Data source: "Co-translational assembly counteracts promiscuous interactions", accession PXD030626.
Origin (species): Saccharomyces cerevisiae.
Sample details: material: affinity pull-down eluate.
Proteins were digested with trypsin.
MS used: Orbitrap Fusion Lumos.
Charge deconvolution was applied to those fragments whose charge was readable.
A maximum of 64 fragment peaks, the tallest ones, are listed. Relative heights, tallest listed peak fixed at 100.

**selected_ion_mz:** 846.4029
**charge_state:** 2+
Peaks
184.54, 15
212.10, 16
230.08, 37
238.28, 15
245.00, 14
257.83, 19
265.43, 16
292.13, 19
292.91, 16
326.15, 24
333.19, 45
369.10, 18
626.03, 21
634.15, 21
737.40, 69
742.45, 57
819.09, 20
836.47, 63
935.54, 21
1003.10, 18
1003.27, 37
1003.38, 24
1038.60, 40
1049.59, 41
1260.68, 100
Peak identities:
y2 +WK	333.19
y5 +YQL	737.40
y6 +V	836.47
y7 +V	935.54
y8 +N	1049.59
y10 +PN	1260.68
b2 +DN	230.08
internal PN	212.10
internal YQ	292.13
internal PNN	326.15
Rank 1: DNDSPNNVVYQLWK
Confidence: very high
PTMs: none
Theoretical neutral mass: 1690.7951 Da
Mass error: -2.3 ppm
Bond coverage: 7 of 13
Source protein: GTPase-activating protein BEM2/IPL2 (BEM2, P39960)
Protein positions: 823-836
Species: Saccharomyces cerevisiae
Neutral mass: 1690.791 Da